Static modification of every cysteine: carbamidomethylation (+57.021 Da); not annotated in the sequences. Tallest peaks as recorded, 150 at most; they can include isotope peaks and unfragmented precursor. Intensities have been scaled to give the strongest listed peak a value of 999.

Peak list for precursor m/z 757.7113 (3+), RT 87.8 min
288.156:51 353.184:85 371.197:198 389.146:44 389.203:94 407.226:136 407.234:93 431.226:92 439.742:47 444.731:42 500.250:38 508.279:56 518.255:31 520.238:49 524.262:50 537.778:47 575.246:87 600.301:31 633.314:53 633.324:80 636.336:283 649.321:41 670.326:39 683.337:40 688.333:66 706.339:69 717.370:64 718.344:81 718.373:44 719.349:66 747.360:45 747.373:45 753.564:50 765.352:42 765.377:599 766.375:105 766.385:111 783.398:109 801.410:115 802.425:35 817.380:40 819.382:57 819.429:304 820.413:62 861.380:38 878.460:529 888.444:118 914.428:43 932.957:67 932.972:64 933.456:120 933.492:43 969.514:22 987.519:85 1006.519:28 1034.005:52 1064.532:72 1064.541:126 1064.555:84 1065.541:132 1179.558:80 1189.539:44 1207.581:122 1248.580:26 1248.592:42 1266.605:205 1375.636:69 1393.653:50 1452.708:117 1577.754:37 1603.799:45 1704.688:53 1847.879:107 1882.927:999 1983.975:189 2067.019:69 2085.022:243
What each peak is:
407.226 → y3 +YPK
508.279 → y4 +T
636.336 → y5 +Q
765.377 → y6 +E
878.460 → y7 +I
439.742 → y7++
1064.541 → y8 +W
1179.558 → y9 +D
1266.605 → y10 +S
683.337 → y11++ +V
1452.708 → y12 +S
783.398 → y13++ +I
1882.927 → y16 +PYG
1983.975 → y17 +T
2085.022 → y18 +T
288.156 → b3 +SVT
389.203 → b4 +T
649.321 → b6 +PY
706.339 → b7 +G
819.429 → b8 +I
1207.581 → b12
1393.653 → b13 +W
747.373 → y6-H2O
431.226 → y7-NH3++
524.262 → y8-NH3++
1248.592 → y10-H2O
718.344 → y12-NH3++
932.957 → y16-H2O++
933.456 → y16-NH3++
2067.019 → y18-H2O
1034.005 → y18-H2O++
371.197 → b4-H2O
688.333 → b7-H2O
801.410 → b8-H2O
888.444 → b9-H2O
987.519 → b10-H2O
1375.636 → b13-H2O
1847.879 → b17-NH3
389.146 → internal-SDW
766.375 → y6 isotope
766.385 → y6 isotope
1065.541 → y8 isotope
Plausible peptides:
1. SVTTPYGISVSDWIEQTYPK (99%)
Modifications: none | Formula: C104H155N23O34 | Monoisotopic mass: 2270.1107 Da | Precursor error: +0.6 ppm | Share of listed intensity explained: 78% | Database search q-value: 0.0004 | Protein match: Capsid and scaffold protein (A0A6M4B771) | Position in protein: 274-293 | Measured neutral mass: 2270.112 Da | Termini: one end was not made by the enzyme | Order not shown by the fragments: S1-V2, P5-Y6, Y18-K20

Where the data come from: The protease here was trypsin. Instrument used: timsTOF HT.